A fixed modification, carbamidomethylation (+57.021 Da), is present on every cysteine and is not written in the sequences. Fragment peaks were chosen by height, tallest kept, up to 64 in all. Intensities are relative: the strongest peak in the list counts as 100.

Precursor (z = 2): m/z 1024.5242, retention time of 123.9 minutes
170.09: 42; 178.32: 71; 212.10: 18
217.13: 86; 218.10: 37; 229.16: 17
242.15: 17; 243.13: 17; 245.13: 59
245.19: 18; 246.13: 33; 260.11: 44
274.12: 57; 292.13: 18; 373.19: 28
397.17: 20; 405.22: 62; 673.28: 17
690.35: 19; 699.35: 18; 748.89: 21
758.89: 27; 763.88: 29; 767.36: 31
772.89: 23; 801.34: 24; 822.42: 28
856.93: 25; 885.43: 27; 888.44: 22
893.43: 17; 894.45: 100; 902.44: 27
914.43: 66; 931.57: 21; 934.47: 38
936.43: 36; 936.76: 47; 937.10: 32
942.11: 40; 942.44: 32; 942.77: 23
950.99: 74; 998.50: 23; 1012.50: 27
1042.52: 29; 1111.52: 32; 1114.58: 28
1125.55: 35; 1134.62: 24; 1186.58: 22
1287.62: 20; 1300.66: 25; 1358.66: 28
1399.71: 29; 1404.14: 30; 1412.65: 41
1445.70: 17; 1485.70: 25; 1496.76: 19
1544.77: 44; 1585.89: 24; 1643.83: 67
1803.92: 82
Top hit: FPPSDEQLKSGTASVVCLL
Chance of being right: 0.99
Mods: only the fixed ones
Formula: C90H146N22O30S
Monoisotopic mass: 2047.0296 Da
Error: +2.1 ppm
Intensity explained: 49%
Backbone bonds with an ion: 13 of 18
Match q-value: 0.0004
Precursor neutral mass: 2047.034 Da
Residues the ladder does not order: P3-E6, S10-G11
Assigned peaks:
a2+: 217.13
int(QL): 242.15
b2+: 245.13
y2+: 245.19
int(CL-CO): 246.13
int(VC): 260.11
int(CL): 274.12
int(VCL): 373.19
int(PPSD): 397.17
y3+: 405.22
b6+: 673.28
b15-H2O++: 763.88
b15++: 772.89
b7+: 801.34
b16++: 822.42
b17-H2O++: 893.43
b17++: 902.44
b8+: 914.43
y18++: 950.99
b9+: 1042.52
y11+: 1134.62
b11+: 1186.58
b12+: 1287.62
b13+: 1358.66
b14+: 1445.70
b15+: 1544.77
b16+: 1643.83
y17+: 1803.92

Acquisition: Sample species: Homo sapiens. Digestion was done with chymotrypsin. Spectra were acquired by HCD fragmentation.